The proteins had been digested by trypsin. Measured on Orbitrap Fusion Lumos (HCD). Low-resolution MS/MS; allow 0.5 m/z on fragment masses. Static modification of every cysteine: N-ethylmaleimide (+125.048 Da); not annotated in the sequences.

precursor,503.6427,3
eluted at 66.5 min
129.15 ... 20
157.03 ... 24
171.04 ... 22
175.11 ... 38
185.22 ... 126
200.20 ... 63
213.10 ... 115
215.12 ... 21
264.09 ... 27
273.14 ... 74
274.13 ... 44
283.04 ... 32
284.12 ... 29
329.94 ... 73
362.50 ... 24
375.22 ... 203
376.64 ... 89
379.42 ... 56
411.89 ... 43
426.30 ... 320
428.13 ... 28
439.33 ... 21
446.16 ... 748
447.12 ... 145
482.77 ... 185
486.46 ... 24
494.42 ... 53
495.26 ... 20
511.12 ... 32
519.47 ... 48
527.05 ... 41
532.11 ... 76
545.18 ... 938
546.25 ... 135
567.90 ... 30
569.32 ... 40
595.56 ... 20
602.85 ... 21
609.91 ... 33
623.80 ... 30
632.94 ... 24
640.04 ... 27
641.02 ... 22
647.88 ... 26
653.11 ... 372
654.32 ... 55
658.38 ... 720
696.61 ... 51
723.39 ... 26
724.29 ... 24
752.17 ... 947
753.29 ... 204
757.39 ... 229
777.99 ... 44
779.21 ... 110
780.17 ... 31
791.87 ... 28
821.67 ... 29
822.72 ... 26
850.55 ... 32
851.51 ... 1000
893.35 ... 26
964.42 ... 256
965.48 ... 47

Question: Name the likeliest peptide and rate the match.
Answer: AGLKPDAVVLVATVR, firm

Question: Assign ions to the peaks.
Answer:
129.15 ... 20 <?>
157.03 ... 24 <y1-18>
171.04 ... 22 <?>
175.11 ... 38 <y1>
185.22 ... 126 <?>
200.20 ... 63 <?>
213.10 ... 115 <?>
215.12 ... 21 <?>
264.09 ... 27 <?>
273.14 ... 74 <?>
274.13 ... 44 <?>
283.04 ... 32 <?>
284.12 ... 29 <?>
329.94 ... 73 <?>
362.50 ... 24 <?>
375.22 ... 203 <y3>
376.64 ... 89 <b8^2+>
379.42 ... 56 <?>
411.89 ... 43 <?>
426.30 ... 320 <b9^2+>
428.13 ... 28 <y4-18>
439.33 ... 21 <?>
446.16 ... 748 <y4>
447.12 ... 145 <y4 iso1>
482.77 ... 185 <b10^2+>
486.46 ... 24 <?>
494.42 ... 53 <?>
495.26 ... 20 <?>
511.12 ... 32 <?>
519.47 ... 48 <?>
527.05 ... 41 <?>
532.11 ... 76 <?>
545.18 ... 938 <y5>
546.25 ... 135 <y5 iso1>
567.90 ... 30 <b12^2+>
569.32 ... 40 <?>
595.56 ... 20 <?>
602.85 ... 21 <?>
609.91 ... 33 <?>
623.80 ... 30 <?>
632.94 ... 24 <?>
640.04 ... 27 <?>
641.02 ... 22 <?>
647.88 ... 26 <?>
653.11 ... 372 <b7>
654.32 ... 55 <?>
658.38 ... 720 <y6>
696.61 ... 51 <?>
723.39 ... 26 <?>
724.29 ... 24 <?>
752.17 ... 947 <b8>
753.29 ... 204 <b8 iso1>
757.39 ... 229 <y7>
777.99 ... 44 <?>
779.21 ... 110 <?>
780.17 ... 31 <?>
791.87 ... 28 <?>
821.67 ... 29 <?>
822.72 ... 26 <?>
850.55 ... 32 <?>
851.51 ... 1000 <b9>
893.35 ... 26 <?>
964.42 ... 256 <b10>
965.48 ... 47 <b10 iso1>

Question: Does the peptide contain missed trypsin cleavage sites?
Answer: Missed sites: 0.

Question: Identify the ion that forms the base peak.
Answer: The signal at m/z 851.51 corresponds to b9, namely the first 9 residues (AGLKPDAVV), charge 1+.